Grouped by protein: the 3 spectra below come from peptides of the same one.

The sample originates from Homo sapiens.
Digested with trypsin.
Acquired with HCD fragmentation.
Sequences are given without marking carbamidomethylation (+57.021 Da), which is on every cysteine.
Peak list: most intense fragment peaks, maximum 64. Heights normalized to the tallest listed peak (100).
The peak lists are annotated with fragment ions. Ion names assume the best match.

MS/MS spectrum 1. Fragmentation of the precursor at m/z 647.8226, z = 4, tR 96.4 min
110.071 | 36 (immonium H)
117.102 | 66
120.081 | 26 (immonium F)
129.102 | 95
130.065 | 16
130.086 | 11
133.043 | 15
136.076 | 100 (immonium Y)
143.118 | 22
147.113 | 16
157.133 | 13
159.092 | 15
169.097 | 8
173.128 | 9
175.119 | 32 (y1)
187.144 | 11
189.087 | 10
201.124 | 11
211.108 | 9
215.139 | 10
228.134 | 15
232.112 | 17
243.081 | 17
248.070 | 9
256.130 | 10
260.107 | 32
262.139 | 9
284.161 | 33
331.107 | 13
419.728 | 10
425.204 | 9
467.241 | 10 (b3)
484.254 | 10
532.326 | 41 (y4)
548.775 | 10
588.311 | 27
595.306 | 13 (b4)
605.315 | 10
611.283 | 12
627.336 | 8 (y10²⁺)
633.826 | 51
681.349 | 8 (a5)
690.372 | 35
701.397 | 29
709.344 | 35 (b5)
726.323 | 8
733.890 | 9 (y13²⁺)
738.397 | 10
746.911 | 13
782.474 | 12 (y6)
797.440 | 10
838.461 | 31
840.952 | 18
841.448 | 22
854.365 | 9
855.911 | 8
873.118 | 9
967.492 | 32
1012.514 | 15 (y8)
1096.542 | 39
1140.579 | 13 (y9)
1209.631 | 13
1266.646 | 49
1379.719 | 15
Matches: {"RYFQNYSYGGVIQDDHIPFLR": "firm, 99%"}

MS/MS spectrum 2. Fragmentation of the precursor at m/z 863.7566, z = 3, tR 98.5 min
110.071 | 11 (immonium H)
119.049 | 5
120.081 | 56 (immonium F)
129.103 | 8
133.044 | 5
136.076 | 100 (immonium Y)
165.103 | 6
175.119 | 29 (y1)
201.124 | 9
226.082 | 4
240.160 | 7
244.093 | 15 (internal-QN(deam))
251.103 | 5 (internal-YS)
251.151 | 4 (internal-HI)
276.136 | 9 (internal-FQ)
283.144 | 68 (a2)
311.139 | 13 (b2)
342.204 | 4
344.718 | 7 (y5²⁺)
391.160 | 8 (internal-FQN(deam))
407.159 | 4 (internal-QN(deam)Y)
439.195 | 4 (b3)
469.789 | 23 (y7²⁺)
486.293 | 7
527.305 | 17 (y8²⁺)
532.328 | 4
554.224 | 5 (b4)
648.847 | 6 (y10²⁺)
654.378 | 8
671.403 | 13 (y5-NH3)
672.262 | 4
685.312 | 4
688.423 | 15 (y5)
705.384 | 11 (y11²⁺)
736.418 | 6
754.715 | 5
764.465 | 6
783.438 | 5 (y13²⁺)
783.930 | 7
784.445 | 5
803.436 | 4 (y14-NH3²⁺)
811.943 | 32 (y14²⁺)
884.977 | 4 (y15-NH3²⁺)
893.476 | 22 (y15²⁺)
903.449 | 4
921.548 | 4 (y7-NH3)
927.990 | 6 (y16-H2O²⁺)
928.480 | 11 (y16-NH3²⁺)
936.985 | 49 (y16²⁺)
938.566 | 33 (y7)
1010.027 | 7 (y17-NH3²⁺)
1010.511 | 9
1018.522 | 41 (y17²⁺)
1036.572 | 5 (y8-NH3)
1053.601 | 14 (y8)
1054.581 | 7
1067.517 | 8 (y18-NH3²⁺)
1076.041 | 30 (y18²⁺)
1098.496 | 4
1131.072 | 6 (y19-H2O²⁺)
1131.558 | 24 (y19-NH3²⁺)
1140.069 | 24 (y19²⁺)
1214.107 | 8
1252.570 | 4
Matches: {"YFQN(deam)YSYGGVIQDDHIPFLRR": "firm, 99%"}

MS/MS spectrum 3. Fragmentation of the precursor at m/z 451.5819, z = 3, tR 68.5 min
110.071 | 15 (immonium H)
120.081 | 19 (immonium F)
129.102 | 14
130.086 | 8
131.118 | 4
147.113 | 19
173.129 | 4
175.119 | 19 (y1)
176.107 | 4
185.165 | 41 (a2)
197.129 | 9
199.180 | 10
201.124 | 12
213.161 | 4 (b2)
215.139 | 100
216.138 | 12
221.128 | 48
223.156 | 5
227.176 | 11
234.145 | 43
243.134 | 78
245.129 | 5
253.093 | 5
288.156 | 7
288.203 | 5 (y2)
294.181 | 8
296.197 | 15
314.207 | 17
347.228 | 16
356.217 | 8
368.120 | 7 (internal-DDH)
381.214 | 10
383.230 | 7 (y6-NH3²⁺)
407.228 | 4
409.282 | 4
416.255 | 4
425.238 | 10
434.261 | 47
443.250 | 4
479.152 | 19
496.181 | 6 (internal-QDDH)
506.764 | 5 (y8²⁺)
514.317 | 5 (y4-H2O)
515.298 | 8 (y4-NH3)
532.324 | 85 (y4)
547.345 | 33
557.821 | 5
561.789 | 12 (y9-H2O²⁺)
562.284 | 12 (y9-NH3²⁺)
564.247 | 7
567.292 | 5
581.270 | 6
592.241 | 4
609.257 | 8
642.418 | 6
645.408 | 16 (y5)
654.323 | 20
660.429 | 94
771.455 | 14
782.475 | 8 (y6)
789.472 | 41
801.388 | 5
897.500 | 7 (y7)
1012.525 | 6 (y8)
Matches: {"VIQDDHIPFLR": "firm, 99%"}

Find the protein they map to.
Glutaminyl-peptide cyclotransferase (QPCT, Q16769).

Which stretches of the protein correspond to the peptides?
RYFQNYSYGGVIQDDHIPFLR (292-312), YFQNYSYGGVIQDDHIPFLRR (293-313), VIQDDHIPFLR (302-312).

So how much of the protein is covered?
Sequence coverage: 22/361 residues, 6%.